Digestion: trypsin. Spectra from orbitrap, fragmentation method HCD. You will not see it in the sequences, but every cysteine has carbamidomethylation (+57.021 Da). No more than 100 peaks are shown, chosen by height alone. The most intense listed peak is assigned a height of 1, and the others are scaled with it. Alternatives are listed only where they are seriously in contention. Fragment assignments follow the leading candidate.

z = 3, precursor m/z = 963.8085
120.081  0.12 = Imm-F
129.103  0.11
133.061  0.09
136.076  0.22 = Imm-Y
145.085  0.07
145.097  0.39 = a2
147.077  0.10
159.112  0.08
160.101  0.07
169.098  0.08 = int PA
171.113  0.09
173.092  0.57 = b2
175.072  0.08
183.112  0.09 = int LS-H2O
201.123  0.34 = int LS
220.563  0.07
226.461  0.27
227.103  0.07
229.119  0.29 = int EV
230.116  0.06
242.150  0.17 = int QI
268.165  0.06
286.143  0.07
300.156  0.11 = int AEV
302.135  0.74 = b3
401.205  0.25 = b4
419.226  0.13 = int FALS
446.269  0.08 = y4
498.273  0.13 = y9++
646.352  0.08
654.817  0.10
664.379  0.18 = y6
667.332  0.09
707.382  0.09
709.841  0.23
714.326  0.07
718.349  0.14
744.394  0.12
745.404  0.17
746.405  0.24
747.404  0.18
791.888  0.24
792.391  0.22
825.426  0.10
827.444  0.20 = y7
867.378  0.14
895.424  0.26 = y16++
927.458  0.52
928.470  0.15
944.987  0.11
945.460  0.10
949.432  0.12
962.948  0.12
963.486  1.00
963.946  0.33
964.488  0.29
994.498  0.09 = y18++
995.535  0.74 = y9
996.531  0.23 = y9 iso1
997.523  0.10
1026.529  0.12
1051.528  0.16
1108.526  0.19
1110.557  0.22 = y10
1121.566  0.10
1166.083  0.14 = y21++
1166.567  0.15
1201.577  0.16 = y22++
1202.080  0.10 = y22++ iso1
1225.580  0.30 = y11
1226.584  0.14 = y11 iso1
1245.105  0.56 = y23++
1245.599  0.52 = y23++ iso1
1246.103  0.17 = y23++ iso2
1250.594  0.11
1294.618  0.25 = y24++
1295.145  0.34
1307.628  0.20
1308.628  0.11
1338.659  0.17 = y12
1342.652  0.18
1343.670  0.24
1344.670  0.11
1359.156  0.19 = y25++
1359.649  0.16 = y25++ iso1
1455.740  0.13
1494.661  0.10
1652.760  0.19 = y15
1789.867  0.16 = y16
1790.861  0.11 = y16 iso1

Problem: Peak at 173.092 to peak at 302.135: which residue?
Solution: Delta = 129.043; match: glutamate (E) (residue mass 129.043).

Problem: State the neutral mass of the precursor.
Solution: Multiplying (m/z − 1.00728) by 3 gives a neutral mass of 2888.404 Da.

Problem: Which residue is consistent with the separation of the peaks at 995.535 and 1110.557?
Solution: The step is 115.022; aspartate (D) has residue mass 115.027 and matches it.

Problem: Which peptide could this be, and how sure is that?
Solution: TAEVSADDIVVHDAQIDDPAYAFALSR - 90%

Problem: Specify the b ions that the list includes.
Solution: b2, b3 and b4.